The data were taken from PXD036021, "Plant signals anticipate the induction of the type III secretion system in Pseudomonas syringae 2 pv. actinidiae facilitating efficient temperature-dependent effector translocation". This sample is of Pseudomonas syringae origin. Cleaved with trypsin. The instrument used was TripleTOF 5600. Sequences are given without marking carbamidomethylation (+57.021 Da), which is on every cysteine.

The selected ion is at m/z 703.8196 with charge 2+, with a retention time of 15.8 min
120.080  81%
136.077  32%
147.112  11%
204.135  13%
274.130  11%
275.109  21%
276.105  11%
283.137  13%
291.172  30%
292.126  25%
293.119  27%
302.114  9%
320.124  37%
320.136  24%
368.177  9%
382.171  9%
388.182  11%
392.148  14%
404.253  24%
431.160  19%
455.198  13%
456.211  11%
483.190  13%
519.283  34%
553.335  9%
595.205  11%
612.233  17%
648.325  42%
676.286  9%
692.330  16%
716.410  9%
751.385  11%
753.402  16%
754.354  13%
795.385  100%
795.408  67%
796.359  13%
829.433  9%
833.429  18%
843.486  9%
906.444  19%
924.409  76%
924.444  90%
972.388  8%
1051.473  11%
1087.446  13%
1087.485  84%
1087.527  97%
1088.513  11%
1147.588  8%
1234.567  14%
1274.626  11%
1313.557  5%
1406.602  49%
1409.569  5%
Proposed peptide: DGFYEFEDLSGK, likely; DGFYEFEDISGK, unlikely
Neutral mass: 1405.625 Da
Interpreted peaks, assuming the first: Imm-F = 120.080 | Imm-Y = 136.077 | y1 = 147.112 | y2 = 204.135 | y3 = 291.172 | a3 = 292.126 | b3-H2O = 302.114 | b3 = 320.124 | internal-FED = 392.148 | y4 = 404.253 | a4 = 455.198 | b4 = 483.190 | y5 = 519.283 | b5 = 612.233 | y6 = 648.325 | y7 = 795.385 | y8 = 924.444 | y9 = 1087.485 | y10 = 1234.567